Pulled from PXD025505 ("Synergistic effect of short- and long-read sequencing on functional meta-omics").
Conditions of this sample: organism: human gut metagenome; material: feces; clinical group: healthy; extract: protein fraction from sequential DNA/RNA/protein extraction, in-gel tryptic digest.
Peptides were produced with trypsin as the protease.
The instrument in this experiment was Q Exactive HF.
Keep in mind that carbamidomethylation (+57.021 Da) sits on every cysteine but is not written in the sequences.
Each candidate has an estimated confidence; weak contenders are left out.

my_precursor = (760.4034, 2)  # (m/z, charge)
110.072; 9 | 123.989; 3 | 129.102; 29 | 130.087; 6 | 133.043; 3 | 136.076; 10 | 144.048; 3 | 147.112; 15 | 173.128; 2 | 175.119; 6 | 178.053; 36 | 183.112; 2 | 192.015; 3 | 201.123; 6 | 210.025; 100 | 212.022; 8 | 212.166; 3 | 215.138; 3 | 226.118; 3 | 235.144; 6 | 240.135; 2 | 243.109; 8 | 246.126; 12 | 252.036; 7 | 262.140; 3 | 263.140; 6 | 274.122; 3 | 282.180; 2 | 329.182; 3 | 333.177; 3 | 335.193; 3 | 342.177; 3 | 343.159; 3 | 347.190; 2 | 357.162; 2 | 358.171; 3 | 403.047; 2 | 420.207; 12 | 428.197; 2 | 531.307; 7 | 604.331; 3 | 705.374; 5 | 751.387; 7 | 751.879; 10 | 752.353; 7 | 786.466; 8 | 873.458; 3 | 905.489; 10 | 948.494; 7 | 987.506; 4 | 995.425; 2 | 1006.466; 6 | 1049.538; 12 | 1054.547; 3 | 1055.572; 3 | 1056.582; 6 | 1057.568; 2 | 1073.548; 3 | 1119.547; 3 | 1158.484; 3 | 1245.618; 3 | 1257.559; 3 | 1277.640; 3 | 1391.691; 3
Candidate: KNDLTGSVTAISADK
Probability correct: 99%
Molecular formula: C63H110N18O25
Calculated monoisotopic mass: 1518.7890 Da
Mass error: +2.2 ppm
Share of listed intensity explained: 29%
Measured neutral mass: 1518.792 Da
Order not fixed by the main ion series: G6-V8
Marked peaks:
m/z 129.102: y1-H2O
m/z 130.087: y1-NH3
m/z 147.112: y1
m/z 226.118: b2-NH3
m/z 262.140: y2
m/z 333.177: y3
m/z 343.159: internal NDL
m/z 358.171: b3
m/z 420.207: y4
m/z 604.331: y6
m/z 705.374: y7
m/z 751.387: p-H2O²⁺
m/z 751.879: p-NH3²⁺
m/z 873.458: y9-H2O
m/z 948.494: y10
m/z 987.506: b10
m/z 1049.538: y11
m/z 1277.640: y13
m/z 1391.691: y14